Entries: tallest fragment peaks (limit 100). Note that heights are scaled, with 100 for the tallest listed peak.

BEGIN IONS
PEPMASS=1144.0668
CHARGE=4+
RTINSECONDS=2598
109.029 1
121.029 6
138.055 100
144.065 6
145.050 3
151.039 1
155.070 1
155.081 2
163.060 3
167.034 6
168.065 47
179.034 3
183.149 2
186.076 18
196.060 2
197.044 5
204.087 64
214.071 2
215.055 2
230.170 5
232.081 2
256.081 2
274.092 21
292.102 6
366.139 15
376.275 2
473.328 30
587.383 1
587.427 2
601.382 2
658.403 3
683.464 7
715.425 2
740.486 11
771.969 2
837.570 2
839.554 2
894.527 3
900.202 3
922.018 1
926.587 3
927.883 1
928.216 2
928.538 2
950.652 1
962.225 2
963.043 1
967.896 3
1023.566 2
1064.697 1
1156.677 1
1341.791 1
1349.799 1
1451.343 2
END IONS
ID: [TMT6plex]-K[TMT6plex]LHINHNN[Glycan:HexNAc3Hex6NeuAc1]LTESVGPLPK[TMT6plex] at M+2
Certainty: 90%
Close rivals: none in contention
PTMs: a TMT 6/10/11-plex tag on the N-terminus, a TMT 6/10/11-plex tag on K1, an N-glycan of composition HexNAc3Hex6NeuAc1 on N8 and a TMT 6/10/11-plex tag on K18; Monoisotopic mass: 4570.2403 Da; Backbone bonds with an ion: 14 of 17; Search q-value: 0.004; Protein match: Lumican (LUM, P51884); Stretches of unproven order: L2-H3, T10-E11, P15-L16
Peak annotations: oxonium HexNAc fragment (138.055), oxonium HexNAc fragment (144.065), internal GP (155.081), oxonium HexNAc-2H2O (168.065), oxonium HexNAc-H2O (186.076), oxonium HexNAc (204.087), cleaved tag (230.170), oxonium NeuAc-H2O (274.092), oxonium NeuAc (292.102), oxonium HexHexNAc (366.139), y_1+ (376.275), y_2+ (473.328), b_1+ (587.427), b_6++ (601.382), b_7++ (658.403), y_4+ (683.464), b_8++ (715.425), y_5+ (740.486), b_9++ (771.969), b_3+ (837.570), y_6+ (839.554), Y0+++ (900.202), b_12-NH3++ (922.018), y_7+ (926.587), b_4+ (950.652), Y1+++ (967.896), b_5+ (1064.697), y_9+ (1156.677), Y0++ (1349.799), Y1++ (1451.343)

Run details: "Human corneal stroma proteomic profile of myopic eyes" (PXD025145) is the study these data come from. The sample under study is from Homo sapiens. Conditions of this sample: run type: fraction series; material: corneal stroma tissue (surgical lenticule); clinical group: myopia; tmt channels: low myopia (3 pools) and high myopia (3 pools); fraction: fraction 14. For digestion, trypsin was used. Acquired on Q Exactive with HCD.